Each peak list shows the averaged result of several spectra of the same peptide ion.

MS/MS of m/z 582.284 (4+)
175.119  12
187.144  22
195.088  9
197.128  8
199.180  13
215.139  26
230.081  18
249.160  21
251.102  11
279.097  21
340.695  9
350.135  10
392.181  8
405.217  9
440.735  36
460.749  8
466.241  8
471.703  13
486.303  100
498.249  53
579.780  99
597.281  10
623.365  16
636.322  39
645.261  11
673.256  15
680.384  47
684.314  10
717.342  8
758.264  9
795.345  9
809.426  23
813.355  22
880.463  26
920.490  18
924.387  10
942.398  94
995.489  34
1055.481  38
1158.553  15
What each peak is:
175.119 → y(1)
486.303 → y(4)
623.365 → y(5)
680.384 → y(6)
340.695 → y(6)++
809.426 → y(7)
405.217 → y(7)++
880.463 → y(8)
440.735 → y(8)++
995.489 → y(9)
498.249 → y(9)++
1158.553 → y(10)
579.780 → y(10)++
636.322 → y(11)++
466.241 → b(5)
597.281 → b(6)
684.314 → b(7)
813.355 → b(8)
942.398 → b(9)
471.703 → b(9)++
1055.481 → b(10)
795.345 → b(8)-H2O
924.387 → b(9)-H2O
187.144 → int. LT-CO
195.088 → int. GH
197.128 → int. LT-H2O
215.139 → int. LT
251.102 → int. YD-CO
279.097 → int. YD
350.135 → int. YDA
392.181 → int. IYD
Matches:
  AIGHSMSEEIIYDAEGHPLTR [99%]
Molecular formula: C100H156N28O34S
Theoretical neutral mass: 2325.1059 Da
Cleavages seen: 14 of 20
From protein: Probable hypoxanthine oxidase XdhD (xdhD, Q46814)
Position in protein: 859-879

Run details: Species: Escherichia coli. Frag. method: HCD.